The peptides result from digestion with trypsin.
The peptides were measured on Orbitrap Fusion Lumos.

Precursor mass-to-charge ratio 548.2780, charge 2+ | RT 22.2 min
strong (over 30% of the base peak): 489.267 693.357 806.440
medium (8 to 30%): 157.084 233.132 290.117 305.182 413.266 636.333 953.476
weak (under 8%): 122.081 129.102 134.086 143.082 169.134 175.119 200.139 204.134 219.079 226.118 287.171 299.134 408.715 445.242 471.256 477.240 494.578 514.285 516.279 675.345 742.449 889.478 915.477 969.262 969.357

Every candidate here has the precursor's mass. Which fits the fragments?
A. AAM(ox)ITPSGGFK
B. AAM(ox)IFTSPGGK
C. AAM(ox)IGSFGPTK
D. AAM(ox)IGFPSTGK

Answer: D (AAM(ox)IGFPSTGK). Matches (b and y ions) = 6 for A, 8 for B, 7 for C and 10 for D.

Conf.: 99%
Ions assigned:
* 204.134 = y2
* 305.182 = y3
* 489.267 = y5
* 636.333 = y6
* 693.357 = y7
* 806.440 = y8
* 953.476 = y9
* 477.240 = y9++
* 143.082 = b2
* 290.117 = b3
* 129.102 = y1-H2O
* 287.171 = y3-H2O
* 471.256 = y5-H2O
* 675.345 = y7-H2O
* 889.478 = y9-CH4SO
* 445.242 = y9-CH4SO++
* 226.118 = b3-CH4SO
* 516.279 = precursor-CH4SO++
* 219.079 = internal-AM(ox)